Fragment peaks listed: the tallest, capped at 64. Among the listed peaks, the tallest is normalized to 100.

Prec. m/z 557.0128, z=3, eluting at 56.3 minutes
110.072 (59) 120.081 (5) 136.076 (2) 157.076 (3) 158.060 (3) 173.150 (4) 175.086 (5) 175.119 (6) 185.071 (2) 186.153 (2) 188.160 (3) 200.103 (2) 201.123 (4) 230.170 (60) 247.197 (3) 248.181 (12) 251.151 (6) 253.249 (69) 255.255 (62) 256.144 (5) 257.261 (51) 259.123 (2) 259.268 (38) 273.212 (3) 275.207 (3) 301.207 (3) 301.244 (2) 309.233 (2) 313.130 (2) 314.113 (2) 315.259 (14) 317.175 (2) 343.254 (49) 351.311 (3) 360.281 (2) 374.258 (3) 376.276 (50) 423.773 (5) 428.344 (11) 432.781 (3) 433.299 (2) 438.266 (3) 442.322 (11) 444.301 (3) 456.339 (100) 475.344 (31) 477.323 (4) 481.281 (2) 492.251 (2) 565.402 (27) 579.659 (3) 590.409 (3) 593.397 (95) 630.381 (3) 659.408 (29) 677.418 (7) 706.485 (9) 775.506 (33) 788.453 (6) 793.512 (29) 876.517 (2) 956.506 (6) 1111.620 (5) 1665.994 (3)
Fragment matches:
110.072,immonium H
200.103,int(AQ)
201.123,int(LS)
230.170,intact tag
251.151,int(LH)
315.259,a1
343.254,b1
376.276,y1
423.773,b6-H2O++
428.344,a2
432.781,b6++
456.339,b2
475.344,y2
565.402,a3
593.397,b3
659.408,y3-H2O
677.418,y3
706.485,b4
775.506,b5-H2O
788.453,y4-NH3
793.512,b5
876.517,y5
Best hit: [+229.1629]-LLHLSAQW[+15.9949]VK[+229.1629]
Confidence in the match: strong, 90%
Competing matches: none
Formula: C73[13C]8H131N17[15N]2O18
Theoretical neutral mass: 1668.0129 Da
Error: +2.2 ppm
Cleavages seen: 9 of 9
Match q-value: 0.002
Stretches of unproven order: none

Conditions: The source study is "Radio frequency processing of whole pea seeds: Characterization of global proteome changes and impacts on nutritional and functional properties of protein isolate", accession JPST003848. Species of origin: Lathyrus oleraceus subsp. oleraceus. Protease: trypsin. Instrument used: Q Exactive.